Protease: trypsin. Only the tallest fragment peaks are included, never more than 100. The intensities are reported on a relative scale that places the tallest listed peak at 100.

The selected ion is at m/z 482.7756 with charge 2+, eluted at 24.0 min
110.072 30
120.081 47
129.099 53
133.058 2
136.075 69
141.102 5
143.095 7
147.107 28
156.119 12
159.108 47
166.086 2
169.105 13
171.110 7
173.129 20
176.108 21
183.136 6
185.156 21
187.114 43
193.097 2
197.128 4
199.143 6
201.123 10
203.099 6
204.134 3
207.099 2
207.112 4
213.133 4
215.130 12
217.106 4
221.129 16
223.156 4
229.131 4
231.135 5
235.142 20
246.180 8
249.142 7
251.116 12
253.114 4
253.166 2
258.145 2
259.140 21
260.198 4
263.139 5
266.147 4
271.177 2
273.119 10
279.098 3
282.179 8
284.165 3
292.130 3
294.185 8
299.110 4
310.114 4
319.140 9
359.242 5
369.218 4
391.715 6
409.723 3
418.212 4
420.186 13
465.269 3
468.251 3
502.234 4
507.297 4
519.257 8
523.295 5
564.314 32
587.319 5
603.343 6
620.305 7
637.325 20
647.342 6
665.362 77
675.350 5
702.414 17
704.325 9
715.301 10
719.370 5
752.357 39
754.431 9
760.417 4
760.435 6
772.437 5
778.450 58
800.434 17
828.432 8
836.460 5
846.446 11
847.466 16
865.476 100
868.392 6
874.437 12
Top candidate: VSLTGNFVK
Posterior probability: 0.99
Runners-up: n/a
Backbone bonds with an ion: 6 of 8
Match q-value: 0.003
Order taken from the database: N6-F7, V8-K9
Identified fragments: 865.476 y8 | 665.362 y6 | 778.450 y7 | 120.081 imm. F | 564.314 y5 | 800.434 b8-H2O | 847.466 y8-H2O | 420.186 int TGNF | 273.119 int TGN | 319.140 int GNF | 246.180 y2 | 282.179 b3-H2O | 760.435 y7-H2O | 647.342 y6-H2O | 719.370 b7 | 507.297 y4